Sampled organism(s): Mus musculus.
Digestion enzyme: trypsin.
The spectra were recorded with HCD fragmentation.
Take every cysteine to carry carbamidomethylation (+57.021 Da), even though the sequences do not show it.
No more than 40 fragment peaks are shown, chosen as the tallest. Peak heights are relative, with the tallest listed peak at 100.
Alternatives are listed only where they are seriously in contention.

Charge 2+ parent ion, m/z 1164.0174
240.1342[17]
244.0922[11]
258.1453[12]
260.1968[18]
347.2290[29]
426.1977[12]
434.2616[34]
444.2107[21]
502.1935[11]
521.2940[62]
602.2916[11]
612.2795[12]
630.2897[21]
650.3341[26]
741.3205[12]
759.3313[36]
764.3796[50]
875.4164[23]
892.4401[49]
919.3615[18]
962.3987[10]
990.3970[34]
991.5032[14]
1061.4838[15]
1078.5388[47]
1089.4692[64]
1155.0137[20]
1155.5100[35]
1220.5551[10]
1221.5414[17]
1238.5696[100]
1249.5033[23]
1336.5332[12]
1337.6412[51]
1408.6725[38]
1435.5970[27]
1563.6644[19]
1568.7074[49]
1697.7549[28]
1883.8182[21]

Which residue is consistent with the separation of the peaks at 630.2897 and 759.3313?
The gap amounts to 129.0416; the matching residue is glutamate (E) at residue mass 129.0426.

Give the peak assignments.
240.1342 [b2-H2O] | 244.0922 [internal-NE] | 258.1453 [b2] | 260.1968 [y2] | 347.2290 [y3] | 426.1977 [b4-H2O] | 434.2616 [y4] | 444.2107 [b4] | 502.1935 [internal-EGEW] | 521.2940 [y5] | 602.2916 [a5] | 612.2795 [b5-H2O] | 630.2897 [b5] | 650.3341 [y6] | 741.3205 [b6-H2O] | 759.3313 [b6] | 764.3796 [y7] | 875.4164 [y8-NH3] | 892.4401 [y8] | 919.3615 [b7] | 962.3987 [a8] | 990.3970 [b8] | 991.5032 [y9] | 1078.5388 [y10] | 1089.4692 [b9] | 1155.0137 [parent-H2O^2] | 1155.5100 [parent-NH3^2] | 1220.5551 [y11-H2O] | 1221.5414 [y11-NH3] | 1238.5696 [y11] | 1249.5033 [b10] | 1336.5332 [b11] | 1337.6412 [y12] | 1408.6725 [y13] | 1435.5970 [b12] | 1563.6644 [b13] | 1568.7074 [y14] | 1697.7549 [y15] | 1883.8182 [y16]

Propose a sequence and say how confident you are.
{"KEGEWECAVCSVQNESSSLK": "99%"}

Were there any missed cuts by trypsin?
Yes, 1: after K1.

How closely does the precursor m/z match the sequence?
By calculation the m/z is 1164.0176, which means an error of -0.1 ppm.